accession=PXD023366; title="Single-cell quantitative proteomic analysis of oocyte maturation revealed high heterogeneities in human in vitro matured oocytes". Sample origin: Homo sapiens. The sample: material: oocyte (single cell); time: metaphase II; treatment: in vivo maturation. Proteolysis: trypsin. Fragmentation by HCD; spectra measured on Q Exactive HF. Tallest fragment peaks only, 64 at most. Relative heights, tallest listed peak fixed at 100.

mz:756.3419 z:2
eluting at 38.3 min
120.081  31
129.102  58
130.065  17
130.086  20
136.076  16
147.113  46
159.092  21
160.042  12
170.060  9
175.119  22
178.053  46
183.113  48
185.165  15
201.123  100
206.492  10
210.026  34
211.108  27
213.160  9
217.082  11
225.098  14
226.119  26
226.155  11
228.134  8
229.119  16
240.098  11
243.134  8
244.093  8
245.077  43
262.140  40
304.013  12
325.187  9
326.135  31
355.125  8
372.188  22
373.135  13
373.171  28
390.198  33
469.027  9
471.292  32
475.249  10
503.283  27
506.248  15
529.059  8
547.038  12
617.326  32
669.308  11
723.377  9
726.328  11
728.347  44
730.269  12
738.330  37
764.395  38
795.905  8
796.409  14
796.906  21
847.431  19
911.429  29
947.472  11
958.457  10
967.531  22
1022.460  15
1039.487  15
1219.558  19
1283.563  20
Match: EVDEQM(ox)FNIQDK
Assignment confidence: 99%
Modified residues: oxidation on M6
Mass error: +5.5 ppm
Share of listed intensity explained: 55%
Bonds covered: 9 of 11
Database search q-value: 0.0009
Measured neutral mass: 1510.669 Da
Order not fixed by the main ion series: E1-V2, D3-E4
Explained peaks: 147.11 -> y1 | 262.14 -> y2 | 390.20 -> y3 | 503.28 -> y4 | 617.33 -> y5 | 764.40 -> y6 | 911.43 -> y7 | 1039.49 -> y8 | 1283.56 -> y10 | 229.12 -> b2 | 129.10 -> y1-H2O | 130.09 -> y1-NH3 | 372.19 -> y3-H2O | 373.17 -> y3-NH3 | 847.43 -> y7-CH4SO | 1022.46 -> y8-NH3 | 1219.56 -> y10-CH4SO | 211.11 -> b2-H2O | 326.14 -> b3-H2O | 730.27 -> b6-H2O | 201.12 -> a2 | 217.08 -> internal DE-CO | 228.13 -> internal NI | 244.09 -> internal QD | 245.08 -> internal DE | 355.13 -> internal DEQ-H2O | 373.14 -> internal DEQ | 120.08 -> imm(F)